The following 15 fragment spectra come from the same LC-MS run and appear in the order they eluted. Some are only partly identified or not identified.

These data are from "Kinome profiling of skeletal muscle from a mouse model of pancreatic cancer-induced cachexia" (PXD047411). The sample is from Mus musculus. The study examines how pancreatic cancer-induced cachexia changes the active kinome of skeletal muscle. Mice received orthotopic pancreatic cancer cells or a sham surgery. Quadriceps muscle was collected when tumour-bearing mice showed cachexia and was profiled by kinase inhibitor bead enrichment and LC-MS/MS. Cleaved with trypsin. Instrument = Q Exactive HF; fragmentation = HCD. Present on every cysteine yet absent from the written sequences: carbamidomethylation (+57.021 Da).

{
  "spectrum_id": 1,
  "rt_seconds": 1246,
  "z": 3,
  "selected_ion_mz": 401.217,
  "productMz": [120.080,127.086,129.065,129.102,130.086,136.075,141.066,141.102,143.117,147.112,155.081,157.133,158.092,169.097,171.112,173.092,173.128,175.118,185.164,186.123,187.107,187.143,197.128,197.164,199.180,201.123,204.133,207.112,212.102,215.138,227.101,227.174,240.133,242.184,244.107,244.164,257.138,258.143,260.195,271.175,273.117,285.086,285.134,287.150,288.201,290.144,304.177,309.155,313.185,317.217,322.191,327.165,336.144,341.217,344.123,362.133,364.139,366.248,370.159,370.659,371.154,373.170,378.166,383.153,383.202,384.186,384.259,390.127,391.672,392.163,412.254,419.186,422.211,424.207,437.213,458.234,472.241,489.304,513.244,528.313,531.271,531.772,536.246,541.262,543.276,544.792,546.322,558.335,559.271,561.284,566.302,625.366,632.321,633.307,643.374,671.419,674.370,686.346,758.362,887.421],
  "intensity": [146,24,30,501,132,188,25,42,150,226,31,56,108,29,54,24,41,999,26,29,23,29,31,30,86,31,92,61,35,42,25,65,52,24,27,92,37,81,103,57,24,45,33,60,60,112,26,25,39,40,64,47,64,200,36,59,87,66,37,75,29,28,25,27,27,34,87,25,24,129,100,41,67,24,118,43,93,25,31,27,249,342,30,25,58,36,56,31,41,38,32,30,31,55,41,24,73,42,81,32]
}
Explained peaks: 147.112 (y1), 204.133 (y2), 317.217 (y3), 489.304 (y5), 546.322 (y6), 643.374 (y7), 322.191 (y7²⁺), 258.143 (b2), 373.170 (b3), 472.241 (b4), 559.271 (b5), 129.102 (y1-H2O), 130.086 (y1-NH3), 186.123 (y2-H2O), 187.107 (y2-NH3), 528.313 (y6-H2O), 625.366 (y7-H2O), 313.185 (y7-H2O²⁺), 240.133 (b2-H2O), 541.262 (b5-H2O)
Top candidate: KEDVSPGTAIGK
Certainty: 99%

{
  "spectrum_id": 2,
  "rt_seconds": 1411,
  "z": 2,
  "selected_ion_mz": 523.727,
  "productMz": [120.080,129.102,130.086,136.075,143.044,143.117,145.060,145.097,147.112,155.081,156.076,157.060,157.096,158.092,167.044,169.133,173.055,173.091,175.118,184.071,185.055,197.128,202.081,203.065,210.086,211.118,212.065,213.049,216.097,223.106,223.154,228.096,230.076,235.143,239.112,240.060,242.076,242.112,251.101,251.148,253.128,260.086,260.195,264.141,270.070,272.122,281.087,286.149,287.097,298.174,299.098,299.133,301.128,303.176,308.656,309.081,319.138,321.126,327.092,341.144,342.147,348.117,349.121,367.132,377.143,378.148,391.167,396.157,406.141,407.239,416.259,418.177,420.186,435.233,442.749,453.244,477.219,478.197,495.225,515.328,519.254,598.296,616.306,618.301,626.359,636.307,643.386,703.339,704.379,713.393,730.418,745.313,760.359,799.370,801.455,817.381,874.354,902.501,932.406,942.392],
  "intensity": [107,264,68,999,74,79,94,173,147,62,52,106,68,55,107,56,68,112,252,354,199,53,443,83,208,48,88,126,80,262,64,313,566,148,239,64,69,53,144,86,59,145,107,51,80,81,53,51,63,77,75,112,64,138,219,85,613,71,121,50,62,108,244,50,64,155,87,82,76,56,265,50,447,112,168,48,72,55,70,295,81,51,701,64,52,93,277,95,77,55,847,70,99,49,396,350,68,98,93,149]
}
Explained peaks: 319.138 (y2), 420.186 (y3), 519.254 (y4), 616.306 (y5), 308.656 (y5²⁺), 703.339 (y6), 760.359 (y7), 817.381 (y8), 932.406 (y9), 230.076 (b2), 287.097 (b3), 301.128 (y2-H2O), 598.296 (y5-H2O), 799.370 (y8-H2O), 212.065 (b2-H2O), 213.049 (b2-NH3), 270.070 (b3-NH3), 327.092 (b4-NH3), 202.081 (a2), 242.112 (internal-GSP), 298.174 (internal-PVT), 299.133 (internal-GGSP), 435.233 (internal-PVTH), 136.075 (imm Y)
Top candidate: NDGGSPVTHY
Certainty: 99%

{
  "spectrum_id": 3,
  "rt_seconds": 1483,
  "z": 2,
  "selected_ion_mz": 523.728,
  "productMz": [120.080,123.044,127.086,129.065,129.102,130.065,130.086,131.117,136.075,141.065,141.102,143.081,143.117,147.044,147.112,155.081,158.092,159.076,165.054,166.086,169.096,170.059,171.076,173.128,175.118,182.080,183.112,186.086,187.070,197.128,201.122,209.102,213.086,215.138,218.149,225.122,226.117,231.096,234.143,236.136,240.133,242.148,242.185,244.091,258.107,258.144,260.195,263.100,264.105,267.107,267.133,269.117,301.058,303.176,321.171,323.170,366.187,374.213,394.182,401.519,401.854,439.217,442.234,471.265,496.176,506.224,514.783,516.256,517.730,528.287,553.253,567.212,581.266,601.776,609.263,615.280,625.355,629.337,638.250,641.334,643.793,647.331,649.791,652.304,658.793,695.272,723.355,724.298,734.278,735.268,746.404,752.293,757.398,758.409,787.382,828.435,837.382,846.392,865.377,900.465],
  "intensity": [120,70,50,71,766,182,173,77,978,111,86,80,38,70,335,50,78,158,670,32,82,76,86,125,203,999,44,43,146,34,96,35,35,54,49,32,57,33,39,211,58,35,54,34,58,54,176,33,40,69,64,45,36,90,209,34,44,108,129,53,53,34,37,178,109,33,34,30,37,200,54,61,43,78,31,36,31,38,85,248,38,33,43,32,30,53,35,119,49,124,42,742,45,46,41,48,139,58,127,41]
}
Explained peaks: 182.080 (y1), 186.086 (b2), 394.182 (b4), 638.250 (b6), 695.272 (b7), 752.293 (b8), 865.377 (b9), 506.224 (y5-H2O), 734.278 (b8-H2O), 735.268 (b8-NH3), 158.092 (a2), 366.187 (a4), 724.298 (a8), 837.382 (a9), 136.075 (imm Y)
Top candidate: NAAHEDGGIY
Certainty: 99%

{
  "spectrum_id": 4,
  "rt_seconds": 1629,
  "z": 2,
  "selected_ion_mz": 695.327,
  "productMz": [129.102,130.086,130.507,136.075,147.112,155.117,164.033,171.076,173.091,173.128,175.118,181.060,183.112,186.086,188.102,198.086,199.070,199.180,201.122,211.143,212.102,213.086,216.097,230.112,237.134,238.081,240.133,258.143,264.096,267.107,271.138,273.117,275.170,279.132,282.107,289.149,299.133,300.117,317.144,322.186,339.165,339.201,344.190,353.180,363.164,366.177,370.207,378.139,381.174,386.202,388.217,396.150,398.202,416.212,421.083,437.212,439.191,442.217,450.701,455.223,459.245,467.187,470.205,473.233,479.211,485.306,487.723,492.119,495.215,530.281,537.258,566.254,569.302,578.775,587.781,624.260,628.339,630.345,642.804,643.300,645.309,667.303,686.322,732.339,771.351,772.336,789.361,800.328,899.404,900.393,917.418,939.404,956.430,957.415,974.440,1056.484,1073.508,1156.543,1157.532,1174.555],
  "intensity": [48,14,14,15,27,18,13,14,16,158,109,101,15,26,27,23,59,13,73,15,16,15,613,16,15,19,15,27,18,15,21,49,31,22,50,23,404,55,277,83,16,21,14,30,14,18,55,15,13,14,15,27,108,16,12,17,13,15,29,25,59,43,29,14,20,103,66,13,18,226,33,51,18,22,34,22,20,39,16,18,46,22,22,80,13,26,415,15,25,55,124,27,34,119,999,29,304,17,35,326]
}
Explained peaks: 175.118 (y1), 322.186 (y2), 459.245 (y3), 530.281 (y4), 645.309 (y5), 732.339 (y6), 789.361 (y7), 917.418 (y8), 974.440 (y9), 487.723 (y9²⁺), 1073.508 (y10), 537.258 (y10²⁺), 1174.555 (y11), 587.781 (y11²⁺), 216.097 (b2), 317.144 (b3), 416.212 (b4), 473.233 (b5), 442.217 (y3-NH3), 771.351 (y7-H2O), 772.336 (y7-NH3), 899.404 (y8-H2O), 900.393 (y8-NH3), 450.701 (y8-NH3²⁺), 956.430 (y9-H2O), 957.415 (y9-NH3), 479.211 (y9-NH3²⁺), 1056.484 (y10-NH3), 1156.543 (y11-H2O), 1157.532 (y11-NH3), 578.775 (y11-H2O²⁺), 642.804 (y12-H2O²⁺), 643.300 (y12-NH3²⁺), 198.086 (b2-H2O), 199.070 (b2-NH3), 299.133 (b3-H2O), 300.117 (b3-NH3), 398.202 (b4-H2O), 455.223 (b5-H2O), 188.102 (a2), 289.149 (a3), 388.217 (a4), 686.322 (precursor-H2O²⁺), 173.128 (internal-TV-CO), 183.112 (internal-TV-H2O), 186.086 (internal-GQ), 201.122 (internal-TV), 212.102 (internal-QT-H2O), 230.112 (internal-QT), 240.133 (internal-TVG-H2O), 258.143 (internal-TVG), 273.117 (internal-QGS), 386.202 (internal-QTVG)
Top candidate: SQTVGQGSDAHFR
Certainty: 99%

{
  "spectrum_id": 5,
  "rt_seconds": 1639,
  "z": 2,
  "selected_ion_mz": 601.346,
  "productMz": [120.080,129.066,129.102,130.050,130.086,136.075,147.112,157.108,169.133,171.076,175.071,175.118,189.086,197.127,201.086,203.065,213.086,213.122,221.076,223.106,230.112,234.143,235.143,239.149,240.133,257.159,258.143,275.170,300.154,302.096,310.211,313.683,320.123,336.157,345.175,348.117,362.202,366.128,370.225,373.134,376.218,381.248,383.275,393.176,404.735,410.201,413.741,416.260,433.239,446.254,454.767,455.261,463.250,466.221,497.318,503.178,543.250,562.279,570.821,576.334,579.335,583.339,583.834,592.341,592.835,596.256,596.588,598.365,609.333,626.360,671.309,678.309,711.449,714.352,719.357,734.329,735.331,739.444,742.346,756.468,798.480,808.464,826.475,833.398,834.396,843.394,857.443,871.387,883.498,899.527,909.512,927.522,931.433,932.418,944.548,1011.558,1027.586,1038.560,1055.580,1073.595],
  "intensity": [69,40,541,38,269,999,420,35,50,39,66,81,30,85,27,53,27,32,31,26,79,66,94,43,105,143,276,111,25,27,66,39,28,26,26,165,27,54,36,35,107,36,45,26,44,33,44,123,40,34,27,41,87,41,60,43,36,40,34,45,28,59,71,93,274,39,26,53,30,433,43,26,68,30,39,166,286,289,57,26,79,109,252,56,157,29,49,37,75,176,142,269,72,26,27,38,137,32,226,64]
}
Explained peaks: 147.112 (y1), 275.170 (y2), 376.218 (y3), 463.250 (y4), 576.334 (y5), 383.275 (b3), 497.318 (b4), 626.360 (b5), 313.683 (b5²⁺), 739.444 (b6), 370.225 (b6²⁺), 826.475 (b7), 413.741 (b7²⁺), 927.522 (b8), 1055.580 (b9), 129.102 (y1-H2O), 130.086 (y1-NH3), 257.159 (y2-H2O), 258.143 (y2-NH3), 609.333 (b5-NH3), 808.464 (b7-H2O), 404.735 (b7-H2O²⁺), 909.512 (b8-H2O), 455.261 (b8-H2O²⁺), 1038.560 (b9-NH3), 598.365 (a5), 711.449 (a6), 798.480 (a7), 899.527 (a8), 1027.586 (a9), 592.341 (precursor-H2O²⁺), 592.835 (precursor-NH3²⁺), 171.076 (internal-ST-H2O), 189.086 (internal-ST), 230.112 (internal-TQ)
Top candidate: RLINELSTQK
Certainty: 99%

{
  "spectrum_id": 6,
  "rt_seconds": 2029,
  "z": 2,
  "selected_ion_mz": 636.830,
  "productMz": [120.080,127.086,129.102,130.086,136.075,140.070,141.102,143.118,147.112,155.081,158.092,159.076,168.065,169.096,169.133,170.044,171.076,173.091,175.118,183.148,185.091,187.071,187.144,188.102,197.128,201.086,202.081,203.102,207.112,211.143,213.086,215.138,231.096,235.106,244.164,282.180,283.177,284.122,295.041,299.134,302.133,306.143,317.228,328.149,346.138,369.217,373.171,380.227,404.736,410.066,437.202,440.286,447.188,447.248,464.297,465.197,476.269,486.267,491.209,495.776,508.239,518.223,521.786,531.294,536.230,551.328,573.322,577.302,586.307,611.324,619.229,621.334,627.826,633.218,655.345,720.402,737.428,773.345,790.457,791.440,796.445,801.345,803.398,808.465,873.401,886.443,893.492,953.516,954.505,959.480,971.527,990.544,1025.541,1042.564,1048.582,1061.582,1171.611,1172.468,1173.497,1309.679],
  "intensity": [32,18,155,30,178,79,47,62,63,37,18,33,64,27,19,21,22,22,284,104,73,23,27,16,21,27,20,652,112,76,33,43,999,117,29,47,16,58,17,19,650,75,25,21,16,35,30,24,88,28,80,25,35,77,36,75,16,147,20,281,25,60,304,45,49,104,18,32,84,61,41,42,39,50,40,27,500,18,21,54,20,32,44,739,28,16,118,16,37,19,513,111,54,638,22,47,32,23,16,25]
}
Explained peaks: 175.118 (y1), 317.228 (y2), 464.297 (y3), 551.328 (y4), 737.428 (y6), 369.217 (y6²⁺), 808.465 (y7), 404.736 (y7²⁺), 971.527 (y8), 486.267 (y8²⁺), 1042.564 (y9), 521.786 (y9²⁺), 1171.611 (y10), 586.307 (y10²⁺), 231.096 (b2), 302.133 (b3), 465.197 (b4), 536.230 (b5), 158.092 (y1-NH3), 621.334 (y5-NH3), 720.402 (y6-NH3), 790.457 (y7-H2O), 791.440 (y7-NH3), 953.516 (y8-H2O), 954.505 (y8-NH3), 1025.541 (y9-NH3), 577.302 (y10-H2O²⁺), 213.086 (b2-H2O), 284.122 (b3-H2O), 447.188 (b4-H2O), 518.223 (b5-H2O), 203.102 (a2), 437.202 (a4), 508.239 (a5), 627.826 (precursor-H2O²⁺), 173.091 (internal-EA-CO), 201.086 (internal-EA), 207.112 (internal-AY-CO), 235.106 (internal-AY), 306.143 (internal-AYA), 120.080 (imm F), 136.075 (imm Y)
Top candidate: TEAYAVSSFK[Methyl]R
Certainty: 90%

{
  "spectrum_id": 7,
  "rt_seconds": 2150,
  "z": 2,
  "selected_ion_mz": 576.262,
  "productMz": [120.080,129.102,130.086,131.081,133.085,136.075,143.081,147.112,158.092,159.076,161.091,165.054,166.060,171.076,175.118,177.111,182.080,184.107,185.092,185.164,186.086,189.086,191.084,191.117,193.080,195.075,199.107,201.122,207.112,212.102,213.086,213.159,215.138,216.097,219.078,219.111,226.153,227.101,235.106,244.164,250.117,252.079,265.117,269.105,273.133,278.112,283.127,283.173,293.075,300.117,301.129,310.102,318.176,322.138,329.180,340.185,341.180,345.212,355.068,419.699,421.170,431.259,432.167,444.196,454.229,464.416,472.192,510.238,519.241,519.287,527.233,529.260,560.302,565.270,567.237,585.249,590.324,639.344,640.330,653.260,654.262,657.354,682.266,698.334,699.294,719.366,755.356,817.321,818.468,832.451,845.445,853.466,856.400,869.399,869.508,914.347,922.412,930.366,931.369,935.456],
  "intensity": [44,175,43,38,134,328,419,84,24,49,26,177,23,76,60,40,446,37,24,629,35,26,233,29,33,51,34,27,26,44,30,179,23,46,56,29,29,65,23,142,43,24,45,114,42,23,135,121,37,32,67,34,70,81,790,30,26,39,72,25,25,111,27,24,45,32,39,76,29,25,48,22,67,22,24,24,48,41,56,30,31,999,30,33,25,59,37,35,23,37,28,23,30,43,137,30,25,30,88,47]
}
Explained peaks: 182.080 (y1), 283.127 (y2), 519.241 (y9²⁺), 212.102 (b2), 699.294 (b6), 869.399 (b8), 265.117 (y2-H2O), 322.138 (y3-H2O), 922.412 (y8-H2O), 510.238 (y9-H2O²⁺), 195.075 (b2-NH3), 310.102 (b3-NH3), 567.237 (b5-NH3), 682.266 (b6-NH3), 184.107 (a2), 136.075 (imm Y)
Top candidate: NPDKEDLGTY
Certainty: 50%
Other possibilities: NPDKEDIGTY (confidence 50%)

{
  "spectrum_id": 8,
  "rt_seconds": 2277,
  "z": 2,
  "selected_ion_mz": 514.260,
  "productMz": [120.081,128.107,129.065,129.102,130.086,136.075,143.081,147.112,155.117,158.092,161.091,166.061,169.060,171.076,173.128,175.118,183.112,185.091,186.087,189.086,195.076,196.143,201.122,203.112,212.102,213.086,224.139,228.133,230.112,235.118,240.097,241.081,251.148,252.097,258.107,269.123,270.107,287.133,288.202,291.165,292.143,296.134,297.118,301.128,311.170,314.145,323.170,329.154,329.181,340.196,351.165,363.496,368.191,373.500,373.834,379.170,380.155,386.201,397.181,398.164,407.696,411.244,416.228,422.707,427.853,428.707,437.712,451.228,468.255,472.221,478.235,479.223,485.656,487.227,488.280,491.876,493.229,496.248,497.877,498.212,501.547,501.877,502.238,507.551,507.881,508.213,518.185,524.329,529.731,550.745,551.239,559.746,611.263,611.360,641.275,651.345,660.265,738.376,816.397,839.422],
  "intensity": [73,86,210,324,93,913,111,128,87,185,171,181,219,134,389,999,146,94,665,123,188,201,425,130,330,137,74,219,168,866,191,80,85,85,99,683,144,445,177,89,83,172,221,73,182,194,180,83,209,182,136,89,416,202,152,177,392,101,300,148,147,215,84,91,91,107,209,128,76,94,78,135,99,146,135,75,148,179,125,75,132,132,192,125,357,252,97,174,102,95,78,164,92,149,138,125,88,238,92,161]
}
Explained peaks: 175.118 (y1), 288.202 (y2), 488.280 (y4), 651.345 (y5), 738.376 (y6), 839.422 (y7), 189.086 (b2), 611.263 (b6), 158.092 (y1-NH3), 171.076 (b2-H2O), 161.091 (a2), 136.075 (imm Y)
Top candidate: TSTSYAELR
Certainty: 90%

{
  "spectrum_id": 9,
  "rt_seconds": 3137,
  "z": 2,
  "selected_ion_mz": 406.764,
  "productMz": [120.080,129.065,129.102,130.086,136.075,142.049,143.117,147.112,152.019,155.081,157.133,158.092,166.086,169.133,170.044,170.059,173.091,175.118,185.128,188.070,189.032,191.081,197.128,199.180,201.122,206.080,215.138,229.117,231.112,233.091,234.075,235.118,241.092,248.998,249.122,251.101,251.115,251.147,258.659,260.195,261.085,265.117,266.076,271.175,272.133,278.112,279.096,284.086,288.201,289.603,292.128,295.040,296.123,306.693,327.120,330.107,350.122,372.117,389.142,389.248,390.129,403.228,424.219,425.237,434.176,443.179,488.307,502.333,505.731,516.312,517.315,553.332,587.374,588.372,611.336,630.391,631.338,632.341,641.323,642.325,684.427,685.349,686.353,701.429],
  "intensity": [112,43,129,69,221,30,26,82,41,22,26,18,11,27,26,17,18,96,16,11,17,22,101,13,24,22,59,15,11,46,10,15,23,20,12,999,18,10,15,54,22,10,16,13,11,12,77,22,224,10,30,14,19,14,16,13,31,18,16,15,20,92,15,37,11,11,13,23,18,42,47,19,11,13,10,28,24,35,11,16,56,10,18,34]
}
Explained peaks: 147.112 (y1), 260.195 (y2), 488.307 (y4), 587.374 (y5), 684.427 (y6), 553.332 (b5), 129.102 (y1-H2O), 130.086 (y1-NH3)
Top candidate: KPVLDLK
Certainty: 75%

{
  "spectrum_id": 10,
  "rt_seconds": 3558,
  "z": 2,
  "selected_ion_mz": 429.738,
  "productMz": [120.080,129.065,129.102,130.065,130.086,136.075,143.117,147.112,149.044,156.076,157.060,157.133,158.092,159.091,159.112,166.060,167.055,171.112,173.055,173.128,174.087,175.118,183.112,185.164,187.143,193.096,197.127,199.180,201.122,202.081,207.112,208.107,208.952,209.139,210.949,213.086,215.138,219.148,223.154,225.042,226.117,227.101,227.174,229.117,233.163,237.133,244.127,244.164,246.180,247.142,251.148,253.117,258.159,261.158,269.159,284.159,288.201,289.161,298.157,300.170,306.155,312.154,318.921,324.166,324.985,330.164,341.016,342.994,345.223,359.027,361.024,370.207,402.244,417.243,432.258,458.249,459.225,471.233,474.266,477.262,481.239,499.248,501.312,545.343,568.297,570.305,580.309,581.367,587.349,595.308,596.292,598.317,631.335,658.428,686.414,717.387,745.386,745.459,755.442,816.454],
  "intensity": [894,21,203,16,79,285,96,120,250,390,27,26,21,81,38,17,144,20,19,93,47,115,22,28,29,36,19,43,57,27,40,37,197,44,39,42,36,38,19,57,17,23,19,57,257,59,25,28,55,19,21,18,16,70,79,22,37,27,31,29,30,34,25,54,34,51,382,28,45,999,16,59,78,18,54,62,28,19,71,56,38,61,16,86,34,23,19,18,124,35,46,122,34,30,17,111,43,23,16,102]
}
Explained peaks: 156.076 (y1), 269.159 (y2), 370.207 (y3), 499.248 (y4), 598.317 (y5), 745.386 (y6), 261.158 (b2), 251.148 (y2-H2O), 481.239 (y4-H2O), 580.309 (y5-H2O), 233.163 (a2), 312.154 (internal-VET-H2O), 330.164 (internal-VET), 120.080 (imm F)
Top candidate: LFVETLH
Certainty: 90%

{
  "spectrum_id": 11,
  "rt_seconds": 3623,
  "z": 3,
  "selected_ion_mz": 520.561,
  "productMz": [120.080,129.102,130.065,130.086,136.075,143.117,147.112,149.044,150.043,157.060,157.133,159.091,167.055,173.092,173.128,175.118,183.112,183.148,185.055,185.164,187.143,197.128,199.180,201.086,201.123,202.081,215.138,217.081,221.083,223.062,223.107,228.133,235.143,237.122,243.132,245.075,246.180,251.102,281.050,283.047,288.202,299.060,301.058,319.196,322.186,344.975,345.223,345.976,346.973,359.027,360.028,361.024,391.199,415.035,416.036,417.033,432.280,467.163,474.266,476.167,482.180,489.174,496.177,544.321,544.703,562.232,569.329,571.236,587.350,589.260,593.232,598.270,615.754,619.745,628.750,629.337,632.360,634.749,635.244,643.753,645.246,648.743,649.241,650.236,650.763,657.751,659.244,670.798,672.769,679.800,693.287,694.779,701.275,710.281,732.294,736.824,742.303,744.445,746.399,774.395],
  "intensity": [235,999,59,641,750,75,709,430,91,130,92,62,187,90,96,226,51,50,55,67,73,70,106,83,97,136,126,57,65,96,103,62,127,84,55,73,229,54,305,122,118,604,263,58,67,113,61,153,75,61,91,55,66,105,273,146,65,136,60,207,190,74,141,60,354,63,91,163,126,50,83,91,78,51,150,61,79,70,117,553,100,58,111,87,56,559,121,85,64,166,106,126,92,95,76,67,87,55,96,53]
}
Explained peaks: 147.112 (y1), 246.180 (y2), 569.329 (y5), 598.270 (y10²⁺), 679.800 (y11²⁺), 736.824 (y12²⁺), 202.081 (b2), 129.102 (y1-H2O), 130.086 (y1-NH3), 589.260 (y10-H2O²⁺), 670.798 (y11-H2O²⁺), 185.055 (b2-NH3), 136.075 (imm Y)
Top candidate: SNYSIMQEPPEVK + a calcium ion in place of two protons (+37.947 Da) (site open)
Certainty: 90%

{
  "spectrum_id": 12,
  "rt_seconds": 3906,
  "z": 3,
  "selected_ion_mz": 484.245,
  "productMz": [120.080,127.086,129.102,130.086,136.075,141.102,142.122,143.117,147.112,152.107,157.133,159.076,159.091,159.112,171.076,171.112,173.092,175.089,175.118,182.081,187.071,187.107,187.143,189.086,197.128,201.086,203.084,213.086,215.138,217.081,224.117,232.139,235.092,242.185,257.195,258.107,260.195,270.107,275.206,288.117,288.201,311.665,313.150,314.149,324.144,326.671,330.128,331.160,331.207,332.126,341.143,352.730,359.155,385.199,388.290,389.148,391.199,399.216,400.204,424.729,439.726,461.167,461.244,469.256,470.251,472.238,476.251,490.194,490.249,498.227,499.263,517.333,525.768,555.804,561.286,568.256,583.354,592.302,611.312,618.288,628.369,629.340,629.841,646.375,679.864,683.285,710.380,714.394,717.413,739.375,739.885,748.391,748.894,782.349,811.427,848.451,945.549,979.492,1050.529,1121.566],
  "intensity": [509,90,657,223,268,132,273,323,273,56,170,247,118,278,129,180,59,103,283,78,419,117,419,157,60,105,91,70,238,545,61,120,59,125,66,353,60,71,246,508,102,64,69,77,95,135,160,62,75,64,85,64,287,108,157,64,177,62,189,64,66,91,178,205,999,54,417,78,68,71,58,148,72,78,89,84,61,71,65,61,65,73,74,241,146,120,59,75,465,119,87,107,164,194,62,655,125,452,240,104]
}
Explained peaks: 147.112 (y1), 275.206 (y2), 388.290 (y3), 517.333 (y4), 646.375 (y5), 717.413 (y6), 848.451 (y7), 424.729 (y7²⁺), 979.492 (y8), 490.249 (y8²⁺), 1050.529 (y9), 525.768 (y9²⁺), 1121.566 (y10), 561.286 (y10²⁺), 215.138 (b2), 472.238 (b5), 129.102 (y1-H2O), 130.086 (y1-NH3), 257.195 (y2-H2O), 628.369 (y5-H2O), 197.128 (b2-H2O), 187.143 (a2), 258.107 (internal-DAA), 270.107 (internal-TDA-H2O), 288.117 (internal-TDA), 330.128 (internal-AEE), 332.126 (internal-MAE), 359.155 (internal-TDAA), 389.148 (internal-DAAM), 461.167 (internal-MAEE)
Top candidate: ITDAAMMAEELKK
Certainty: 99%

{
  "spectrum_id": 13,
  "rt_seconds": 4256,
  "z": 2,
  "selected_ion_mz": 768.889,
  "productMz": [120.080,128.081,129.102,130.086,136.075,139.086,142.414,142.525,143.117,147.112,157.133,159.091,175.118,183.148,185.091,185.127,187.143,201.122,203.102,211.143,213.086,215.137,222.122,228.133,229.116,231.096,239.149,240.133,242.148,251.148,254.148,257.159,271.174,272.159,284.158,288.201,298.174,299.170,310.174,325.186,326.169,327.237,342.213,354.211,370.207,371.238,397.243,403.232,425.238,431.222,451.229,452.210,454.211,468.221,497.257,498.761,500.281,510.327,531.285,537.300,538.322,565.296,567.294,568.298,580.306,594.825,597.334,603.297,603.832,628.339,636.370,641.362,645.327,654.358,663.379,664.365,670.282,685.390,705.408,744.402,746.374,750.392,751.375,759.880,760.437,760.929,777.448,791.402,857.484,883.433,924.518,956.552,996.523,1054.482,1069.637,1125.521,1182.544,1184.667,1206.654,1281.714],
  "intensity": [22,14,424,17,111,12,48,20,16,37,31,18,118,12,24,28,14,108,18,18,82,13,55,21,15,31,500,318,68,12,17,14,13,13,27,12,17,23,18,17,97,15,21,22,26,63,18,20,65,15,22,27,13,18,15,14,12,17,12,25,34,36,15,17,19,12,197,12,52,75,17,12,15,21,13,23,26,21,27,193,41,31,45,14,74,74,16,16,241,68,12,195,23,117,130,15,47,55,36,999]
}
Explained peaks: 147.112 (y1), 454.211 (y3), 670.282 (y5), 1054.482 (y9), 1125.521 (y10), 1182.544 (y11), 185.127 (b2), 242.148 (b3), 129.102 (y1-H2O), 130.086 (y1-NH3), 157.133 (a2), 759.880 (precursor-H2O²⁺), 120.080 (imm F)
Top candidate: IAGLGAPSTVSECFK
Certainty: 80%

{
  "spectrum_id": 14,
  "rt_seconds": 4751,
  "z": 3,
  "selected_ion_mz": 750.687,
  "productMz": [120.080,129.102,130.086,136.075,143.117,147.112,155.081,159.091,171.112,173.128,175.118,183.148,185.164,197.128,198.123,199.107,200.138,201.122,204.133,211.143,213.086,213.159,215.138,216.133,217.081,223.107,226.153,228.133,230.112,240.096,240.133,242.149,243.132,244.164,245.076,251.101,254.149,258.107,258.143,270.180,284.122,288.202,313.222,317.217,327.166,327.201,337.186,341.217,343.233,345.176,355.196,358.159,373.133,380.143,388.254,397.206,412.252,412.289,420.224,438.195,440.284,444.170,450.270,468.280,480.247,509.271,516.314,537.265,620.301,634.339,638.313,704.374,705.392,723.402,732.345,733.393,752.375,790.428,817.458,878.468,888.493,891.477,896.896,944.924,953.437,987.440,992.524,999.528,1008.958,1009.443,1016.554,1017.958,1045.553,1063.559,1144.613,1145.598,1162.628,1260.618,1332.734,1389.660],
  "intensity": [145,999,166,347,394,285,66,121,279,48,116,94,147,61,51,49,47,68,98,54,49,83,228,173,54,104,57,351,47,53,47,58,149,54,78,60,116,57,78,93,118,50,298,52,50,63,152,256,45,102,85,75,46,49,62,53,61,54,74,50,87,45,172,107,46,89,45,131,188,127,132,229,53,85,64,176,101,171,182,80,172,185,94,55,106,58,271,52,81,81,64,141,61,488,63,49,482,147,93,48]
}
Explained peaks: 147.112 (y1), 397.206 (y3), 199.107 (y3²⁺), 896.896 (y15²⁺), 953.437 (y16²⁺), 1017.958 (y17²⁺), 216.133 (b2), 345.176 (b3), 129.102 (y1-H2O), 130.086 (y1-NH3), 944.924 (y16-NH3²⁺), 1008.958 (y17-H2O²⁺), 1009.443 (y17-NH3²⁺), 198.123 (b2-H2O), 327.166 (b3-H2O), 136.075 (imm Y)
Top candidate: SKELTTEIDNNIEQISSYK + a potassium ion in place of a proton (+37.956 Da) (site open)
Certainty: 25%

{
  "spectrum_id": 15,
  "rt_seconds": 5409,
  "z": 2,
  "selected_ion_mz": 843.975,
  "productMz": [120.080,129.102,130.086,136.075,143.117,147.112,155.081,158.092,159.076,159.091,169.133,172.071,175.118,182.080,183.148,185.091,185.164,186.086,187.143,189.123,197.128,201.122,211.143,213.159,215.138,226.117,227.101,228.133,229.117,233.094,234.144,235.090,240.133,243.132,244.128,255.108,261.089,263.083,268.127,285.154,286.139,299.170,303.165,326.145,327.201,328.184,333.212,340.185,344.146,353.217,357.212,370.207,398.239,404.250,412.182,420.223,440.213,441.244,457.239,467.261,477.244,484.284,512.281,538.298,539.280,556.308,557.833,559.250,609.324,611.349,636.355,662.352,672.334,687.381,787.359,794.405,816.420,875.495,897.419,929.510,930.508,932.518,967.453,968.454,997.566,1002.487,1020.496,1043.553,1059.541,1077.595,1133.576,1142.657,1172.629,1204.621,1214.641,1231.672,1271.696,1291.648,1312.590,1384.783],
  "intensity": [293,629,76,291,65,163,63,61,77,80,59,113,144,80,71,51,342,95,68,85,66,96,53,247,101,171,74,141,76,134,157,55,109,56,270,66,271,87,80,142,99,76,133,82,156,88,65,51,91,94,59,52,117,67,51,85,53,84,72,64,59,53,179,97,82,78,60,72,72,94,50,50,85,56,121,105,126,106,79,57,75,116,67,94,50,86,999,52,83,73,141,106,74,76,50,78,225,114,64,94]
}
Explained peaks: 189.123 (y2), 303.165 (y3), 1077.595 (y11), 1231.672 (y13), 213.159 (b2), 328.184 (b3), 875.495 (b9), 932.518 (b10), 1142.657 (b12), 1271.696 (b13), 636.355 (b13²⁺), 1384.783 (b14), 285.154 (y3-H2O), 286.139 (y3-NH3), 398.239 (y4-H2O), 1214.641 (y13-NH3), 185.164 (a2)
Top candidate: VLDKPGPPAGPLEINGL
Certainty: 99%